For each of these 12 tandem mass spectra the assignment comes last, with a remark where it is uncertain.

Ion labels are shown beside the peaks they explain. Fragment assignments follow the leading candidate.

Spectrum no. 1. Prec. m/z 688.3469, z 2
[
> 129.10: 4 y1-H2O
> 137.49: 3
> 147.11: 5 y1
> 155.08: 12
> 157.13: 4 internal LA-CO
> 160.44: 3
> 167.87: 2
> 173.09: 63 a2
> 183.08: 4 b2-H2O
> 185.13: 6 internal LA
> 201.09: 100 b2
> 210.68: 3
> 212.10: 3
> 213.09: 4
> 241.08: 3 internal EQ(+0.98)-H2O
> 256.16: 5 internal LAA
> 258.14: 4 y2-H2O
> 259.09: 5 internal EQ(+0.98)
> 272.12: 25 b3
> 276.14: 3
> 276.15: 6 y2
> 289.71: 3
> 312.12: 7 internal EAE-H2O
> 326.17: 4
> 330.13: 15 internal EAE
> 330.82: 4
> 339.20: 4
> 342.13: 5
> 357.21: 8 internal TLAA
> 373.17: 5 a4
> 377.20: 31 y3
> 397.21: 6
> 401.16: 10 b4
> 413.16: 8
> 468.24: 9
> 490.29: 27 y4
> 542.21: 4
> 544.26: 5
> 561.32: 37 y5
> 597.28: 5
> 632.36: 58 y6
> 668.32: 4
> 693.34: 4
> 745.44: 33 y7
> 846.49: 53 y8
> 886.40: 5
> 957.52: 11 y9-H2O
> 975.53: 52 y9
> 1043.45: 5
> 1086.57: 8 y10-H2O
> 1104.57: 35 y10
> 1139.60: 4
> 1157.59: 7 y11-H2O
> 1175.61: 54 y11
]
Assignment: AEAEQ(+0.98)TLAALTEK
Reliability: 99%
Formula: C58H98N14O24 | Calculated monoisotopic mass: 1374.6878 Da | Share of listed intensity explained: 86% | Bond coverage: 11 of 12 | Stretches of unproven order: A1-E2

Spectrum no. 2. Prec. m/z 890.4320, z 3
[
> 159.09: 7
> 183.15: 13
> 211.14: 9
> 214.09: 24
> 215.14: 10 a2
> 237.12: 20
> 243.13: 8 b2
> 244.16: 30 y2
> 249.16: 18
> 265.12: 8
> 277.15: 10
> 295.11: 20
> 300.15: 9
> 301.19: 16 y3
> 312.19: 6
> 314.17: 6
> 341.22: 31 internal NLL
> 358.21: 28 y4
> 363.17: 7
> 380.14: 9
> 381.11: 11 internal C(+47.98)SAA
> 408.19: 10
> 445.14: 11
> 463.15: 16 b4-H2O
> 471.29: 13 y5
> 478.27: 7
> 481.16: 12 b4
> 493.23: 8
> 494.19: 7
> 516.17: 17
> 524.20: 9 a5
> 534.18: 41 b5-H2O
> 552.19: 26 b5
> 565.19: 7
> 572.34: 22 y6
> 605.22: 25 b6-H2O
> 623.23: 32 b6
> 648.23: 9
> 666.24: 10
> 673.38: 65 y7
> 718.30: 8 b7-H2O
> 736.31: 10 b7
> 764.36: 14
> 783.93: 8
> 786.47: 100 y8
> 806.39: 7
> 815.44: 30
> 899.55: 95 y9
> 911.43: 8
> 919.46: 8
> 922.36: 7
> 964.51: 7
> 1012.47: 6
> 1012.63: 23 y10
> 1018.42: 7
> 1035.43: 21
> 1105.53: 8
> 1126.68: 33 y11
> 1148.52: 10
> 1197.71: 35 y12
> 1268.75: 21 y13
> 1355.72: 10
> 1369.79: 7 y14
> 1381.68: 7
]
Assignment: ELC(+47.98)SAAITM(+15.99)SDNTAANLLLTTIGGPK
Reliability: 85%
Formula: C110H189N29O43S2 | Calculated monoisotopic mass: 2668.2935 Da | Share of listed intensity explained: 64% | Bond coverage: 18 of 25 | Stretches of unproven order: E1-L2, C3-S4, T8-N12, P25-K26

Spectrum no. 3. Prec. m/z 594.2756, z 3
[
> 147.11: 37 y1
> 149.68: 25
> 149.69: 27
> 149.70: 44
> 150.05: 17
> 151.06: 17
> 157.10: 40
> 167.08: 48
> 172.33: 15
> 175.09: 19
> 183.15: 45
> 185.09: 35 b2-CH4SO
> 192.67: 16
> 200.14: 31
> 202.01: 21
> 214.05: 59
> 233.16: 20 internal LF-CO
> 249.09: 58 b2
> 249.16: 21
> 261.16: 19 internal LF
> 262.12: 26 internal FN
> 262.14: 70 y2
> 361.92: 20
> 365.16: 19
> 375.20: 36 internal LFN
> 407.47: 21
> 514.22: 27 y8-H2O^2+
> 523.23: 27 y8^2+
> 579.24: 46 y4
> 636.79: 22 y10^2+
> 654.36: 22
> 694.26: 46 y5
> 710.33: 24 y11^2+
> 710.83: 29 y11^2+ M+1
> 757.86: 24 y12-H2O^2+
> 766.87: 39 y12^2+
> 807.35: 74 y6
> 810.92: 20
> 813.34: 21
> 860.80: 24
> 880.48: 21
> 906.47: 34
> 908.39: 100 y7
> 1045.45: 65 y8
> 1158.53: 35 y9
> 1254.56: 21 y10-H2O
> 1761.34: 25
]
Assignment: TM(+15.99)LFNIHTLDW(+15.99)DDK
Reliability: 75%

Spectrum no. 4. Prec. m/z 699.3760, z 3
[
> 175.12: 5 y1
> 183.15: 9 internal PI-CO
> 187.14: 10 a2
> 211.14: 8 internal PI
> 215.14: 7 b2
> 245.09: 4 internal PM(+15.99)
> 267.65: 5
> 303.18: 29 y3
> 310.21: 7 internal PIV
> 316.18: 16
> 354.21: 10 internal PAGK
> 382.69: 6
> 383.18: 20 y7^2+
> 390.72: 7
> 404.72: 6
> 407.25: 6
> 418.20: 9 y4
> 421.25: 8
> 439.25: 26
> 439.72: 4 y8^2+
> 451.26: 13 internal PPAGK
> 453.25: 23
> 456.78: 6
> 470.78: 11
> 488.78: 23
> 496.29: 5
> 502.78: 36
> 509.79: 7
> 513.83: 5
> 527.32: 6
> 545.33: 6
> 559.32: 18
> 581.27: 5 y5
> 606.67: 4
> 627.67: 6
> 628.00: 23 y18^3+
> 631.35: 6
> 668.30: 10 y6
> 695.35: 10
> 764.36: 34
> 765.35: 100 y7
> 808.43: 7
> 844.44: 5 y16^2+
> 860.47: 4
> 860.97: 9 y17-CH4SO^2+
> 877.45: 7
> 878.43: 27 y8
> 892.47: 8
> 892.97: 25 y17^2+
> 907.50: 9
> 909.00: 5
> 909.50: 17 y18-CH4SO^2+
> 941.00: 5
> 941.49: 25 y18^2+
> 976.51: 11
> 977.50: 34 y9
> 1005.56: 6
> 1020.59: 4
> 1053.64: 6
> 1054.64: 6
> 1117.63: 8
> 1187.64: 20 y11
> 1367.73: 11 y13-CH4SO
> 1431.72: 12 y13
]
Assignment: LTPPAGKPM(+15.99)PIVIPSYN(+0.98)GAR
Reliability: 85%
Other possibilities: LTPPAGKP(+15.99)MPIVIPSYN(+0.98)GAR (confidence 10%)
Formula: C95H154N24O27S | Calculated monoisotopic mass: 2095.1136 Da | Share of listed intensity explained: 55% | Bond coverage: 13 of 19 | Stretches of unproven order: L1-T2, A5-K7, P8-M9, P10-I11, G18-A19

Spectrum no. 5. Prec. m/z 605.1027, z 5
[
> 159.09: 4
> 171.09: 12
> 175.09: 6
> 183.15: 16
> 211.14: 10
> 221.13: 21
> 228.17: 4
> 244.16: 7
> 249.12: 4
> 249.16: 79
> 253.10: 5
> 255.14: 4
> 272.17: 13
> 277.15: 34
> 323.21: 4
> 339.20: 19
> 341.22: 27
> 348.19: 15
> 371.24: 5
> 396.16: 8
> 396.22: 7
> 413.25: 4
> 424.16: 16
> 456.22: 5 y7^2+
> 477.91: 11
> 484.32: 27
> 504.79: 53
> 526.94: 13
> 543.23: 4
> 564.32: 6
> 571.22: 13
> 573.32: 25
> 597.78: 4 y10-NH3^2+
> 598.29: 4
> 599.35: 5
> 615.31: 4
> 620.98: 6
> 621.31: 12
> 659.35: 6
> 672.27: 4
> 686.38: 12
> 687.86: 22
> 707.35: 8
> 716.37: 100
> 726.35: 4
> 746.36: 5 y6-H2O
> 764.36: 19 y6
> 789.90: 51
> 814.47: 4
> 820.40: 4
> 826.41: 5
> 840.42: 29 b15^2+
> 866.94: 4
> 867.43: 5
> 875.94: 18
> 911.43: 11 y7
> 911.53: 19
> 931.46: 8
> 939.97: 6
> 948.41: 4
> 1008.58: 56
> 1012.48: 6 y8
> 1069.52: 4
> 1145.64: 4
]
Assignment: TDKVYYHHTGHIGGIKQATFEEM(+15.99)IAR as its M+3 isotope
Reliability: 60%

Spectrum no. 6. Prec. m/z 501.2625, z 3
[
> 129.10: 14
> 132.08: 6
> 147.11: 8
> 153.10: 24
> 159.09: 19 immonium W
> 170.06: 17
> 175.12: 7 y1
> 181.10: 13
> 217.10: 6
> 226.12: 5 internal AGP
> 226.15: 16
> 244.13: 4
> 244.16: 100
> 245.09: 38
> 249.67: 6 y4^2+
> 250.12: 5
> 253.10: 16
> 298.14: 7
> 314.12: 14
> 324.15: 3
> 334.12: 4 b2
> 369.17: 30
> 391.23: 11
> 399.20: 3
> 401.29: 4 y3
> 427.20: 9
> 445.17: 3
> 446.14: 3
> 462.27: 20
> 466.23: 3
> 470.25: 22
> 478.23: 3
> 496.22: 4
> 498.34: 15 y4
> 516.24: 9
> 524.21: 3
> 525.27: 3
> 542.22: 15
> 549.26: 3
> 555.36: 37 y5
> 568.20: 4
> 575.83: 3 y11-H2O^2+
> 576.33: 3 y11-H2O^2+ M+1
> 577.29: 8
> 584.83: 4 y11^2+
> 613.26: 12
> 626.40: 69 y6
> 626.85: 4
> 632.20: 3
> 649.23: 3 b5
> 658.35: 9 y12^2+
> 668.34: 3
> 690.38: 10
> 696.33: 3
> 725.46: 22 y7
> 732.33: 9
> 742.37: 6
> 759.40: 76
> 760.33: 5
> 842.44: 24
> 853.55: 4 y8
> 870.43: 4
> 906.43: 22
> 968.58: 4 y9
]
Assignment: WM(+15.99)EADKVAGPLLR
Reliability: 99%
Formula: C67H108N18O19S | Calculated monoisotopic mass: 1500.7759 Da | Share of listed intensity explained: 26% | Bond coverage: 10 of 12 | Stretches of unproven order: E3-A4

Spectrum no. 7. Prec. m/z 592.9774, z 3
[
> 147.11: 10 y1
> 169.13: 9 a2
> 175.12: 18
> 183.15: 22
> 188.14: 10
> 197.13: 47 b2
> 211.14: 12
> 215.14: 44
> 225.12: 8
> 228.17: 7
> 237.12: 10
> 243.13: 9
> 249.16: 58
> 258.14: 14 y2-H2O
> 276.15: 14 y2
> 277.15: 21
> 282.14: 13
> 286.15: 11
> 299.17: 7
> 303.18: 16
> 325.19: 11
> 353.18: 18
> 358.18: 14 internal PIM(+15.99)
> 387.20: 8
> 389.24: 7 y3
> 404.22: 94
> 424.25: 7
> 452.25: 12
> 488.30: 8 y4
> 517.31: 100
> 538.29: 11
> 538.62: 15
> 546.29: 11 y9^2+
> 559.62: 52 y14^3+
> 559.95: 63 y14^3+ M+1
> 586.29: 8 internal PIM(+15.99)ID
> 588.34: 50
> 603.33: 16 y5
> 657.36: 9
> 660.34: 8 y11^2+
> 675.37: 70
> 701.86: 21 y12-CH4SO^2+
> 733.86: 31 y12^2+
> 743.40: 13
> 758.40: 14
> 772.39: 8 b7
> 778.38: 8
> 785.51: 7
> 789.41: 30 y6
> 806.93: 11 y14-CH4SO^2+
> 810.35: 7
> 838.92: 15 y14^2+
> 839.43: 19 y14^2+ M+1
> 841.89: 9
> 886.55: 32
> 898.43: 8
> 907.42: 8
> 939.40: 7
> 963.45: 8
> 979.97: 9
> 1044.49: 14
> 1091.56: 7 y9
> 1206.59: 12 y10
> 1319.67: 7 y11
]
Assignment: VPIM(+15.99)IDSSKWDVIEK as its M+1 isotope
Reliability: 99%
Formula: C80H130N18O25S | Calculated monoisotopic mass: 1774.9175 Da | Share of listed intensity explained: 35% | Bond coverage: 13 of 14 | Stretches of unproven order: S8-K9

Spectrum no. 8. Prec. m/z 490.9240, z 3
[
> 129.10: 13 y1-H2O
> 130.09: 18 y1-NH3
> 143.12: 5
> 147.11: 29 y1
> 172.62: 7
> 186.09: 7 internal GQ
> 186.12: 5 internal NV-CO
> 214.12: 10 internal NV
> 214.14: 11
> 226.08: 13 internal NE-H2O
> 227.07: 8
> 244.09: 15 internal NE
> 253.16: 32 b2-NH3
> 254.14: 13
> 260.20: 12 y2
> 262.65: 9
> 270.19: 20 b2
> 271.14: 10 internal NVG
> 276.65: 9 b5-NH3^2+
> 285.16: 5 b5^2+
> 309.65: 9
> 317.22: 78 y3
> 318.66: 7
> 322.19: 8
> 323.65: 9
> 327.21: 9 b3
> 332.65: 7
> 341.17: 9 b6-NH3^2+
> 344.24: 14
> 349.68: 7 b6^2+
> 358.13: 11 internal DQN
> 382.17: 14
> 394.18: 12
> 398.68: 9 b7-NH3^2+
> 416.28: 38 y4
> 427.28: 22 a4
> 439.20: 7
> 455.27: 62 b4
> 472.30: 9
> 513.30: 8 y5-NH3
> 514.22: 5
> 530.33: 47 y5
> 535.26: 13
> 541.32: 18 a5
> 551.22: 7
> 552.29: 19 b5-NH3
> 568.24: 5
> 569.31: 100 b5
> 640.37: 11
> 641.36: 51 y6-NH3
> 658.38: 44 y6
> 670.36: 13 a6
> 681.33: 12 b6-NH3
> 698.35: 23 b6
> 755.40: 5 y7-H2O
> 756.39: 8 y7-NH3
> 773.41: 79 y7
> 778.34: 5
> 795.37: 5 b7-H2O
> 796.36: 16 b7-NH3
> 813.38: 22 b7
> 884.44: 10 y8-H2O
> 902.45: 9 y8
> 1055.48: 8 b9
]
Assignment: LRGQNEDQNVGIK
Reliability: 99%
Formula: C60H103N21O22 | Calculated monoisotopic mass: 1469.7587 Da | Share of listed intensity explained: 83% | Bond coverage: 11 of 12 | Stretches of unproven order: L1-R2

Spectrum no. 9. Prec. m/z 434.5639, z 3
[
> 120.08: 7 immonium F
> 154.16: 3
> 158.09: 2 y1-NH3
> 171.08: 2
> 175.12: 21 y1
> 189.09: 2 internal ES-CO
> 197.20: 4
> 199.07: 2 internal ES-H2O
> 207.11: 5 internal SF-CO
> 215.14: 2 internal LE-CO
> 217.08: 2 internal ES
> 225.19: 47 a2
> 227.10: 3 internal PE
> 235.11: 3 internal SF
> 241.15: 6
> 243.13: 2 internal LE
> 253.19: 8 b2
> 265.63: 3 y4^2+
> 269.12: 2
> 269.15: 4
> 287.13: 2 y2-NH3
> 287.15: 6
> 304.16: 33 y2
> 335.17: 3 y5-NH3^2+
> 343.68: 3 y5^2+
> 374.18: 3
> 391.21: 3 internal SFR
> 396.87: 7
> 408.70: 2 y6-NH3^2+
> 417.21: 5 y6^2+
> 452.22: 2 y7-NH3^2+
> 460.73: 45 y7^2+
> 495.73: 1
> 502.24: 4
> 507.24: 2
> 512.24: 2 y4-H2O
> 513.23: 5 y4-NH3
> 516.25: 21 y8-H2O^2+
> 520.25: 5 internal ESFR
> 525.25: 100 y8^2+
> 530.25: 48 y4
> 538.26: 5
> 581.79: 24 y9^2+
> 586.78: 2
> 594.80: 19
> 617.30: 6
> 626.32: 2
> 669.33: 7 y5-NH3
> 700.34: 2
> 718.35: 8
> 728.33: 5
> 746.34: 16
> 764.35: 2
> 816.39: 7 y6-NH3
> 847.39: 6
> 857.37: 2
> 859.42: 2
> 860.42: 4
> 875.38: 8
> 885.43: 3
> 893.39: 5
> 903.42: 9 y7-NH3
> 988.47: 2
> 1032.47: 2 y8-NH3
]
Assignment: (+26.02)-ILESFRPEER
Reliability: 90%
Calculated monoisotopic mass: 1300.6776 Da | Share of listed intensity explained: 75% | Bond coverage: 8 of 9 | Stretches of unproven order: P7-E8

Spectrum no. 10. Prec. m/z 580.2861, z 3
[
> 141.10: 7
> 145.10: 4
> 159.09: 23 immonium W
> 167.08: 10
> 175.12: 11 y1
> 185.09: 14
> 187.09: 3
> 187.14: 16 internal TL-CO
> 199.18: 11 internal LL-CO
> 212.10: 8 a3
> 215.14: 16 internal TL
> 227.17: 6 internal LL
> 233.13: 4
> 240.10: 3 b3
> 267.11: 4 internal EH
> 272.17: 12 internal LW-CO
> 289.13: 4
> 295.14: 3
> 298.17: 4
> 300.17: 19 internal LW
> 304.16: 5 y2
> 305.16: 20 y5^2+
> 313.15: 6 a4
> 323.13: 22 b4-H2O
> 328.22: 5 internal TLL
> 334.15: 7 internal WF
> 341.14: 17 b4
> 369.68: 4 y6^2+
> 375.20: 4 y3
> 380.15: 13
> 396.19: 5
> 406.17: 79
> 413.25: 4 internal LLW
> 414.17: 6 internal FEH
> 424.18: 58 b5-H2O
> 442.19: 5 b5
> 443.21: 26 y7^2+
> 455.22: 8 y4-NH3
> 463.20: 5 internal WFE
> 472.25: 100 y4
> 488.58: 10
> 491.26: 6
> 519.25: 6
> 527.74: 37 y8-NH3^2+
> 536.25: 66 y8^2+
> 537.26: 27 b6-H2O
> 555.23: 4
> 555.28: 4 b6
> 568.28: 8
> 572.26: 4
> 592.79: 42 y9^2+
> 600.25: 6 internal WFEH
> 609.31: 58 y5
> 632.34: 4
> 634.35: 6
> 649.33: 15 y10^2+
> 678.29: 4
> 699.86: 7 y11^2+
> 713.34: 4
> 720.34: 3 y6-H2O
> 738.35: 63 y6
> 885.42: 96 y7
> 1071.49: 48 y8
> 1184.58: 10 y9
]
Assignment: (-18.01)-EGATTLLWFEHPAER
Reliability: 75%

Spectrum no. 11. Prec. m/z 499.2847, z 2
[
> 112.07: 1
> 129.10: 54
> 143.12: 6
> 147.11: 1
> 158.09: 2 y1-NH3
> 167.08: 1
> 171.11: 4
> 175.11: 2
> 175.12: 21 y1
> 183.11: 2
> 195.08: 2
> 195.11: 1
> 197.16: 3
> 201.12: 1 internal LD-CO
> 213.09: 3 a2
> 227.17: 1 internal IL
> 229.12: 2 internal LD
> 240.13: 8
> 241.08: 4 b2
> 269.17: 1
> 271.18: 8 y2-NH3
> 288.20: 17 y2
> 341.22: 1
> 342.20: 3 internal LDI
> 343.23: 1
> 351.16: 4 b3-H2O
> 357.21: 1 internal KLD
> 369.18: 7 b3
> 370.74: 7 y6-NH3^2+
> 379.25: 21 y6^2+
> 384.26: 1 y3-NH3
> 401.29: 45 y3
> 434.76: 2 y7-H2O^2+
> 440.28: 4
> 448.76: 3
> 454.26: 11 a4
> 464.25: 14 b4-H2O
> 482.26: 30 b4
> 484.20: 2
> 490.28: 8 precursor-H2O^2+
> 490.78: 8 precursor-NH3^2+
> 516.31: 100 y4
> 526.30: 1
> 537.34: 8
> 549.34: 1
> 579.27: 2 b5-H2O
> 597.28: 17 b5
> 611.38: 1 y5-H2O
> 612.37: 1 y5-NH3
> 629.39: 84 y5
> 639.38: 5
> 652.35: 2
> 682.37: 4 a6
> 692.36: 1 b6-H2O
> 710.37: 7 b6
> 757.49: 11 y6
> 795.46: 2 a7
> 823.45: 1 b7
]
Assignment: (-18.01)-EEKLDILR
Reliability: 70%

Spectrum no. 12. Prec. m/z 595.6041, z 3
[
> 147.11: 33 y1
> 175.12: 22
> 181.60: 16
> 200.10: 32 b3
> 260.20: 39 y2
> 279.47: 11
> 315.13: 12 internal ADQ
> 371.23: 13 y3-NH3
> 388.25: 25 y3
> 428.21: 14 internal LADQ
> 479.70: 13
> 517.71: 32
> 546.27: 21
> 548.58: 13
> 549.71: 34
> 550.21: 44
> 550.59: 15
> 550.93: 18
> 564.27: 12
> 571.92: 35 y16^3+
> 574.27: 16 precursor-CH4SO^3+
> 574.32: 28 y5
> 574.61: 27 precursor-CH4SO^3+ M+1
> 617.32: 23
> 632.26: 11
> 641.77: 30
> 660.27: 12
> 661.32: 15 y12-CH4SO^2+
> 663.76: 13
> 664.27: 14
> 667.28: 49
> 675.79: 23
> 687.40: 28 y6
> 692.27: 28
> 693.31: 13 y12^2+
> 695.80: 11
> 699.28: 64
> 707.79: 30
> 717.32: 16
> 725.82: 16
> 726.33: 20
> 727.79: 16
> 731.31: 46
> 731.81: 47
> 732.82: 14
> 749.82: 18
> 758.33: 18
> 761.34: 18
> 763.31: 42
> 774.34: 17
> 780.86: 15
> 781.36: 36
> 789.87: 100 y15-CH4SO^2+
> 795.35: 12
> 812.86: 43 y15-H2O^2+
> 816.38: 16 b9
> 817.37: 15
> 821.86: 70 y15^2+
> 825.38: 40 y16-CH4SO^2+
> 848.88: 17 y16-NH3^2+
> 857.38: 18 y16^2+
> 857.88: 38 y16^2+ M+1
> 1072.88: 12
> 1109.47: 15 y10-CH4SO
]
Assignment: AAGAELVGM(+15.99)EDLADQIK with a calcium ion in place of two protons (+37.947 Da) (unlocalised)
Reliability: 90%

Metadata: Enzymatic digestion was performed using trypsin. Precursors were fragmented using HCD; instrument: Orbitrap Fusion Lumos.